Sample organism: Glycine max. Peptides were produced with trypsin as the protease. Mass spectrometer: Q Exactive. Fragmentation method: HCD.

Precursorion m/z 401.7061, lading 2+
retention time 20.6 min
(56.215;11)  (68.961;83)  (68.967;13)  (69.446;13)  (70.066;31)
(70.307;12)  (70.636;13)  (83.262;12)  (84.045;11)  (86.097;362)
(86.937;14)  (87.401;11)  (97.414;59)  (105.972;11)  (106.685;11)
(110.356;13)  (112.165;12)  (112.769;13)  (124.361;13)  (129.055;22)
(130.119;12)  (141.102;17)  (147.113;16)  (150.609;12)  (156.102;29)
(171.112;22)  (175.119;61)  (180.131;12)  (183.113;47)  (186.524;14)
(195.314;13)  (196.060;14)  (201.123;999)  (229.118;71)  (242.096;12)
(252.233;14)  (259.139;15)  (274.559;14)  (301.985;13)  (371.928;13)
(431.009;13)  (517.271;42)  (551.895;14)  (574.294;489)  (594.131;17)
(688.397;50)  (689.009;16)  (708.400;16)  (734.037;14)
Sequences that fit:
- DIGDINR (0.60)
Precursor neutral mass: 801.398 Da
Annotated peaks:
m/z 175.119: y1
m/z 517.271: y4
m/z 259.139: y4++
m/z 574.294: y5
m/z 229.118: b2
m/z 201.123: a2
m/z 171.112: internal IG
m/z 86.097: imm(L/I)